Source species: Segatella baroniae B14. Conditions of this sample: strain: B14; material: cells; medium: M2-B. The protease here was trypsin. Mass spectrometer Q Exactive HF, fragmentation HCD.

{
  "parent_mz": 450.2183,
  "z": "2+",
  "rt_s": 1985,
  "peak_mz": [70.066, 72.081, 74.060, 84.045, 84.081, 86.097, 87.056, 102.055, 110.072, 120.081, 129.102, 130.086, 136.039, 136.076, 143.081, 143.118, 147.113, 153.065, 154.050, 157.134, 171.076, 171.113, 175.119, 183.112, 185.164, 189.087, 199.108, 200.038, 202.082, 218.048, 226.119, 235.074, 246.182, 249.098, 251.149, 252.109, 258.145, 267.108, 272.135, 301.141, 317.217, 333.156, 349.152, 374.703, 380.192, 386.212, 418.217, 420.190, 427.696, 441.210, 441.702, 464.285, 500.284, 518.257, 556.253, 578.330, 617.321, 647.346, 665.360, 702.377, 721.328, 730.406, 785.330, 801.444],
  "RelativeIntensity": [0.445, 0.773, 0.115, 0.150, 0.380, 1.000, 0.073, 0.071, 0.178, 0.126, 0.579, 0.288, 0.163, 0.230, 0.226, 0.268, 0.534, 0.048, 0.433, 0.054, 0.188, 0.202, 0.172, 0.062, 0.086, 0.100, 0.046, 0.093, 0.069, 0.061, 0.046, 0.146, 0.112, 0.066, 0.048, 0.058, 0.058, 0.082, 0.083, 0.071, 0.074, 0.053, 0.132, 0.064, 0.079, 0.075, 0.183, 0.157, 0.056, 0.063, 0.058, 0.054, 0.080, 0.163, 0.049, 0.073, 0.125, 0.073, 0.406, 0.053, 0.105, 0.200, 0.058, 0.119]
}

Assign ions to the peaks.
y1 +K 147.113 | y2 +V 246.182 | y3 +A 317.217 | y4 +F 464.285 | y5 +N 578.330 | y6 +S 665.360 | b2 +SM(+15.99) 235.074 | y1-H2O 129.102 | y1-NH3 130.086 | y6-H2O 647.346 | b2-CH4SO 171.076 | precursor-CH4SO^2+ 418.217 | precursor-H2O^2+ 441.210 | precursor-NH3^2+ 441.702 | int(NFA) 333.156 | int(SNF) 349.152 | int(SNFA) 420.190 | immonium V 72.081 | immonium K-NH3 84.081 | immonium N 87.056 | immonium F 120.081

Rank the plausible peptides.
#1 SM(+15.99)SNFAVK (0.99)

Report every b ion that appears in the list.
b2.

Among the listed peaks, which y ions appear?
y1, y2, y3, y4, y5 and y6.

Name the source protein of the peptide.
Exo-1,4-beta glucosidase (PBR_0352, D8DY03), residues 650 to 657.

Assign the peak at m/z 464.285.
m/z 464.285 corresponds to y4, i.e. the last 4 residues (FAVK), charge 1+.